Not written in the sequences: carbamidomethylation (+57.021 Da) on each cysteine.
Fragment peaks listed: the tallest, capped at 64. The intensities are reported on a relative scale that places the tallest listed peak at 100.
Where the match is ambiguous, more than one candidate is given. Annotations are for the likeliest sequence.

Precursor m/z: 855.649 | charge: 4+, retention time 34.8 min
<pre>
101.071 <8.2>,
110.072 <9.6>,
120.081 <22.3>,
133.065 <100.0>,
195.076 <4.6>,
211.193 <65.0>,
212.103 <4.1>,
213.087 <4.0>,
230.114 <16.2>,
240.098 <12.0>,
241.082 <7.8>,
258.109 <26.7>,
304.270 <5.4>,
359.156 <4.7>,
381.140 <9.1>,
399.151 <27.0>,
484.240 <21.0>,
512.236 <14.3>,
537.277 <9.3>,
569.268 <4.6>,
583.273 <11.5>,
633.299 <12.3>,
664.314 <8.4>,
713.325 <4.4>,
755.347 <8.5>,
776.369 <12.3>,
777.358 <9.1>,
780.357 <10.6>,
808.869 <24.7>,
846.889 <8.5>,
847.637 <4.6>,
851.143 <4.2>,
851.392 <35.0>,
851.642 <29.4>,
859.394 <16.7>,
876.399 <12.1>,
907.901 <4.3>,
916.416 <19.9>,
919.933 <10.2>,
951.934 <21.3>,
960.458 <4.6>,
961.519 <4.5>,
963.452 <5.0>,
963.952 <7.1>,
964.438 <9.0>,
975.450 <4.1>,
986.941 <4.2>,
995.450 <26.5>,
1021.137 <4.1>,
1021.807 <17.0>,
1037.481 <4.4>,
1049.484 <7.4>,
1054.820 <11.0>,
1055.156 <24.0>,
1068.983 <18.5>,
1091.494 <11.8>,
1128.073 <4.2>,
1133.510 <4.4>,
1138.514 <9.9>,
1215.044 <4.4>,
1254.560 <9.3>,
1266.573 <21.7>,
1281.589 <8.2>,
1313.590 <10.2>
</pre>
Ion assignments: 212.103 (y3++ +TM[+15.9949]R), 960.458 (y8+), 1091.494 (y9+ +M), 1254.560 (y10+ +Y), 780.357 (y13++ +PAH), 808.869 (y14++ +G), 916.416 (y16++ +NT), 951.934 (y17++ +A), 995.450 (y18++ +S), 1068.983 (y19++ +F), 1313.590 (y23++), 964.438 (y26+++ +AGH), 1021.137 (y28+++ +GI), 1054.820 (y29+++ +T), 258.109 (b2+ +QE), 359.156 (b3+ +T), 907.901 (y16-NH3++), 919.933 (y17-CH4SO++), 963.452 (y18-CH4SO++), 986.941 (y18-NH3++), 1281.589 (y23-CH4SO++), 240.098 (b2-H2O+), 241.082 (b2-NH3+), 399.151 (b4-NH3+), 512.236 (b5-NH3+), 583.273 (b6-NH3+), 776.369 (b8-H2O+), 777.358 (b8-NH3+), 975.450 (b10-NH3+), 1138.514 (b11-NH3+), 569.268 (b11-H2O++), 1266.573 (b12-NH3+), 633.299 (b12-H2O++), 101.071 (a1+), 230.114 (a2+), 851.143 (prec-H2O++++), 851.392 (prec-NH3++++), 110.072 (imm H), 120.081 (imm F), 851.642 (prec-NH3++++ 13C), 963.952 (y18-CH4SO++ 13C), 1055.156 (y29+++ 13C)
Assignment: QETGIAGHPTYQFSANTGPAHYMTEGHLTM[+15.9949]R
How sure: highly likely, 90%
Other possibilities: QETGIAGHPTYQFSANTGPAHYM[+15.9949]TEGHLTMR (less likely, 10%)
Localization is not certain.
PTMs: oxidation on M30 | Monoisotopic mass: 3418.5459 Da | Bond coverage: 14 of 30 | Taxon: Homo sapiens | Precursor neutral mass: 3418.567 Da | Stretches of unproven order: Q1-E2, G4-I5, A6-H8, P9-Q12, N16-T17, P19-H21, T24-L28, T29-R31

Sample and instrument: This one is from Homo sapiens. Conditions of this sample: strain: U2OS; material: cells; extract: SUMO-modified peptides enriched; method: Q Exactive HF, fractionated; fraction: fraction 6. The protein sample was treated with trypsin for digestion. Peptides were fragmented with HCD.